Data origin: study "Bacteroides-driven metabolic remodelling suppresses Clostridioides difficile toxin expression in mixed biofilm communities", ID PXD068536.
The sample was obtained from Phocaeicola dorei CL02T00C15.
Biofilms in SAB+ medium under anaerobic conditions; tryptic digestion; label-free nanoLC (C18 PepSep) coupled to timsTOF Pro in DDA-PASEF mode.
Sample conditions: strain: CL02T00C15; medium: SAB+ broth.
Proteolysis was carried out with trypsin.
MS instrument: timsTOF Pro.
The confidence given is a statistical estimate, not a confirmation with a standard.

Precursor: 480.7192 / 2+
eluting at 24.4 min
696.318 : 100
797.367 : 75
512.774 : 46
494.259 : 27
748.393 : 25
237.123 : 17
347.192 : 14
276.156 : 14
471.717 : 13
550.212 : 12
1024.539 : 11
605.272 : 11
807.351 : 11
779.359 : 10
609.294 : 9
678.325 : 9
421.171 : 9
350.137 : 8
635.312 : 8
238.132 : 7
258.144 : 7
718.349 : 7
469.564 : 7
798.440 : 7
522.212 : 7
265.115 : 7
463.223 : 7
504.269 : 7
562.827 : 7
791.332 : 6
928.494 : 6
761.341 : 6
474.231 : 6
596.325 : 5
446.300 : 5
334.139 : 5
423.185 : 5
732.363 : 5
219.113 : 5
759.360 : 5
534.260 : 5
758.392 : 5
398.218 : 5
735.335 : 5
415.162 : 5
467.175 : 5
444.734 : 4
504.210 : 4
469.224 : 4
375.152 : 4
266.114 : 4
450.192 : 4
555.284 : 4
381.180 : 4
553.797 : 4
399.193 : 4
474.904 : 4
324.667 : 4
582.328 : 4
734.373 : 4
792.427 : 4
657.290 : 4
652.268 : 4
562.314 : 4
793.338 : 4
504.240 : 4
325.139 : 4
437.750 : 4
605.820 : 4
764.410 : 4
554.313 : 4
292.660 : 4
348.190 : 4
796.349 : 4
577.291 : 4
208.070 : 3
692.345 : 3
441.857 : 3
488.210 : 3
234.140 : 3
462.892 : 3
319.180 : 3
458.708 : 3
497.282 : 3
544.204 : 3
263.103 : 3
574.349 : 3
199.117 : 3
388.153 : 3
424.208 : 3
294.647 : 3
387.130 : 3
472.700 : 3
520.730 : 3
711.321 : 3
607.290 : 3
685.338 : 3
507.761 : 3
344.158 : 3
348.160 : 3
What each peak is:
696.318 → y6
797.367 → y7
494.259 → y4
237.123 → a2
347.192 → y3
276.156 → y2
471.717 → p-H2O^2
779.359 → y7-H2O
609.294 → y5
421.171 → int. SDFA
350.137 → int. SDF
258.144 → y2-H2O
265.115 → b2
334.139 → b3-H2O
467.175 → b4
399.193 → y7^2
Sequence: YTSDFAEK
Posterior probability: 99%
Also possible: none close
PTMs: none
Elemental formula: C43H61N9O16
Calculated mass: 959.4236 Da
Precursor mass error: +0.2 ppm
Matched intensity: 41%
Bond coverage: 6 of 7
Observed mass: 959.424 Da
Order not fixed by the main ion series: E7-K8